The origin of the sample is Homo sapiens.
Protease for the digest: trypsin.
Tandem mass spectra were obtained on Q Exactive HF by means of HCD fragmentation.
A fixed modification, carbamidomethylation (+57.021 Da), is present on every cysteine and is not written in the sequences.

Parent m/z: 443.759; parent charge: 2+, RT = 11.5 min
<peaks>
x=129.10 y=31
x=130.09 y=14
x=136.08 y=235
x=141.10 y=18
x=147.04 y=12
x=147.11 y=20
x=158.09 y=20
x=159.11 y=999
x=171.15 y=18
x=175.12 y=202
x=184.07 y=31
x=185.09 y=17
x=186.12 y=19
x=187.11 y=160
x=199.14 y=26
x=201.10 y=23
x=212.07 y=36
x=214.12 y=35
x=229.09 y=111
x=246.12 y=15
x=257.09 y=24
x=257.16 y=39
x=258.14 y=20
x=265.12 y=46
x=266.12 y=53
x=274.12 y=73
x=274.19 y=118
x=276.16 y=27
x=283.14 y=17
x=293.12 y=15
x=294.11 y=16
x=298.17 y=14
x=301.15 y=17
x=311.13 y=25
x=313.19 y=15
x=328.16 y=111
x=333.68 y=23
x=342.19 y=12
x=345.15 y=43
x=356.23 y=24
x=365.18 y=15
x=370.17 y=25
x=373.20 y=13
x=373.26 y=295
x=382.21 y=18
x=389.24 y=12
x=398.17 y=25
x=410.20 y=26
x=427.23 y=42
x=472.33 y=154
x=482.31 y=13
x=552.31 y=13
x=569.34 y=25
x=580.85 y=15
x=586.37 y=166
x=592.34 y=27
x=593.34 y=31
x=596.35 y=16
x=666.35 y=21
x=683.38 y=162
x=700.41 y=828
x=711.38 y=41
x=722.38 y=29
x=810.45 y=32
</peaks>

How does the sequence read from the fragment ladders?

Converting the precursor at m/z 443.759 (2+) to neutral mass gives 885.503 Da.

The y-ion series, read from the C-terminus, with a start of 19.018 (water plus a proton):
y1 175.12: +156.10 = R
y2 274.19: +99.07 = V
y3 373.26: +99.07 = V
y4 472.33: +99.07 = V
y5 586.37: +114.04 = N
y6 700.41: +114.04 = N
Gap from the last y ion to MH+: 186.10 = a mass that would fit S + V

Series: b; read from: N-terminus; start: a proton (1.007):
b2 187.11: +186.10 = a mass that would fit S + V
b3 301.15: +114.04 = N

Reading, N- to C-terminus: [186.10]NNVVVR (unresolved stretches are given as masses).

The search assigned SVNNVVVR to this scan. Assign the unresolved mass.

SV accounts for the 186.10 gap (calc. 186.100).
Peptide mass: 885.503 Da (calculated).

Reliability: confident
Explained peaks: 158.09: y1-NH3; 159.11: a2; 171.15: int(VV-CO); 175.12: y1; 186.12: int(VN-CO); 187.11: b2; 199.14: int(VV); 201.10: int(NN-CO); 214.12: int(VN); 229.09: int(NN); 257.16: y2-NH3; 274.19: y2; 283.14: b3-H2O; 301.15: b3; 313.19: int(NVV); 328.16: int(VNN); 342.19: y6-NH3^2; 356.23: y3-NH3; 373.26: y3; 398.17: b4-NH3; 427.23: int(VNNV); 472.33: y4; 569.34: y5-NH3; 586.37: y5; 683.38: y6-NH3; 700.41: y6